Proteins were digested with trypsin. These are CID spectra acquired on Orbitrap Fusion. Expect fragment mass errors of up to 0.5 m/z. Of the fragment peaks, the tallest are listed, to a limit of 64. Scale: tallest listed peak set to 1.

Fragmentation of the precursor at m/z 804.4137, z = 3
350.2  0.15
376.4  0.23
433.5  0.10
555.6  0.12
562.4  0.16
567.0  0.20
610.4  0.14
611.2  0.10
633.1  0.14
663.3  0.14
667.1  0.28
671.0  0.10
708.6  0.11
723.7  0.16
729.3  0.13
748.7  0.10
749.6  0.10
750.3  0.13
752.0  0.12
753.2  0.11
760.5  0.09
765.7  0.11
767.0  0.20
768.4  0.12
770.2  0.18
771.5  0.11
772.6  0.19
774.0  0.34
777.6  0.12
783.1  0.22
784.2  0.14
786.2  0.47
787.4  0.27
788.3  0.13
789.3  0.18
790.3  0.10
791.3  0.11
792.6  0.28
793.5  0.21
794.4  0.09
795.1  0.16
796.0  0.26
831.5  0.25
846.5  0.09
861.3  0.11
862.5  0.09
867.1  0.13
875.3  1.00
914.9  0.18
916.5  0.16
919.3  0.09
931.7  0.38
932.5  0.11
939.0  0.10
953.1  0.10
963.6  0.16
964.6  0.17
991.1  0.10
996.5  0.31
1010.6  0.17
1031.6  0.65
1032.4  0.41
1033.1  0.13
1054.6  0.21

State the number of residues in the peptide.
The peptide is 18 residues long.

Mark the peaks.
376.4 = y1 +K[TMT6plex] | 562.4 = y2 +W | 667.1 = y9^2 | 723.7 = y10^2 +I | 774.0 = y11^2 +T | 831.5 = y12^2 +D | 875.3 = y13^2 +S | 931.7 = y14^2 +I | 1031.6 = y16^2 +AE | 350.2 = b2 +YW | 663.3 = b5 +AEI | 750.3 = b6 +S

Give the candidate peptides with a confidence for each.
YWAEISDTIISGTFHQWK[TMT6plex] - 99%

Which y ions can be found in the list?
y1, y2, y9, y10, y11, y12, y13, y14 and y16.

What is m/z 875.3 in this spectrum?
The peak at m/z 875.3 is assigned to y13^2, which represents the last 13 residues (SDTIISGTFHQWK), charge 2+.